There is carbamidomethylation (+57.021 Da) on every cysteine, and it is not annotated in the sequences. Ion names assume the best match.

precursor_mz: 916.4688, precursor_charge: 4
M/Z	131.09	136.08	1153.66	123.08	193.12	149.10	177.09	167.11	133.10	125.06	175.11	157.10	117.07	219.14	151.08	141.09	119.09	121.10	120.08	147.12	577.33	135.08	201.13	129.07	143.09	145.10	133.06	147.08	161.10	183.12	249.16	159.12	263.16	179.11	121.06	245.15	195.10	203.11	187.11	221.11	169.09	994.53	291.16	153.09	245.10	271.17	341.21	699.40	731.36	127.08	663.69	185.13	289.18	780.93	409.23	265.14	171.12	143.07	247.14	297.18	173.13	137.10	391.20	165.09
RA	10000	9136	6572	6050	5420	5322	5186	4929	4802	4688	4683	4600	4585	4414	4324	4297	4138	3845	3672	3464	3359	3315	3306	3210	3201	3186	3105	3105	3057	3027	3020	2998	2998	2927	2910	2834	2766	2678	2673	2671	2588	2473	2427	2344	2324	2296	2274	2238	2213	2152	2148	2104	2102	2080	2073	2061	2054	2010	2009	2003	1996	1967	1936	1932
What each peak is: 409.23 y3 | 731.36 y6 | 1153.66 y10 | 577.33 y10 2+ | 994.53 y18 2+ | 391.20 b3 | 249.16 a2 | 120.08 F immonium | 136.08 Y immonium
Call: LYNLDVFQYELYNPM[Oxidation]ALYGSVPVLLAHNPHR, about even
Neutral mass: 3661.846 Da

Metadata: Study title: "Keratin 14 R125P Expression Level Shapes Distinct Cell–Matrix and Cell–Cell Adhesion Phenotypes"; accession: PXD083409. organism=Homo sapiens. Sample details: material: integrin adhesion complexes from keratinocytes; time: 72 h culture; extract: DTBP-crosslinked integrin adhesion complex isolation, in-gel trypsin digestion. Enzyme used for proteolysis: trypsin. Spectra from Q Exactive HF.